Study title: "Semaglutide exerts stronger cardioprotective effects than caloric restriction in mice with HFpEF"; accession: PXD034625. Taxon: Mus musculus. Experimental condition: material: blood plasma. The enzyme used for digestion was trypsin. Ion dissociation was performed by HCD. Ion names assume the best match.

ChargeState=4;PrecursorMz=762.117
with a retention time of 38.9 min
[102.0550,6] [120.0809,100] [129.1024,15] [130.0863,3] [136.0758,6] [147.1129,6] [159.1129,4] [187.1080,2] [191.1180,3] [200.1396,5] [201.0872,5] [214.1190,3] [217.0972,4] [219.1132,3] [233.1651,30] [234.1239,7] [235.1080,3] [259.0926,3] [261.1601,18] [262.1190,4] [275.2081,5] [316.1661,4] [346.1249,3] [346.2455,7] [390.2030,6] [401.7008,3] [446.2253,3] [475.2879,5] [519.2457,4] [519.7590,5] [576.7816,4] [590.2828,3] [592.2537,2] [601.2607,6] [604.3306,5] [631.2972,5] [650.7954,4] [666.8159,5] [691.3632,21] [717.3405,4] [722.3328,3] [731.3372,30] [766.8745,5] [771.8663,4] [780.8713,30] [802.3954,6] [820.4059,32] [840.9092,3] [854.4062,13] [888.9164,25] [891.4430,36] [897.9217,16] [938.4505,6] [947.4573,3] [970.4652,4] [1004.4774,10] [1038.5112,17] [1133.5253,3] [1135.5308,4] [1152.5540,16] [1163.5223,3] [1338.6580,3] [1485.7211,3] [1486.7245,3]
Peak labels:
ion	m/z
y1	147.1129
y2	275.2081
y3	346.2455
y4	475.2879
y5	604.3306
y6	691.3632
y7	820.4059
y8	891.4430
y8++	446.2253
y9	1038.5112
y9++	519.7590
y10	1152.5540
y10++	576.7816
y12	1338.6580
y13	1485.7211
b2	261.1601
b3	390.2030
b4	519.2457
b5	590.2828
b8	970.4652
b9	1133.5253
b10++	631.2972
b11++	666.8159
b12++	731.3372
b13++	780.8713
b14++	854.4062
b15++	897.9217
b16++	947.4573
b17++	1004.4774
y1-H2O	129.1024
y1-NH3	130.0863
y7-H2O	802.3954
y7-H2O++	401.7008
y10-NH3	1135.5308
b12-H2O++	722.3328
b13-H2O++	771.8663
b15-H2O++	888.9164
b16-H2O++	938.4505
a2	233.1651
SV-CO internal	159.1129
SV internal	187.1080
FA-CO internal	191.1180
AK internal	200.1396
EA internal	201.0872
VN internal	214.1190
FS-H2O internal	217.0972
FA internal	219.1132
NF-CO internal	234.1239
FS internal	235.1080
EE internal	259.0926
NF internal	262.1190
ESE internal	346.1249
E immonium	102.0550
F immonium	120.0809
Y immonium	136.0758
y13 isotope	1486.7245
Likeliest peptide: FLEEAKN[Deamidated]HYQAEVFSVNFAESEEAKK
Probability correct: 95%
Chemical formula: C137H201N33O46
Matched intensity: 95%
Cleavages seen: 22 of 25
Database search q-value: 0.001
Observed mass: 3044.439 Da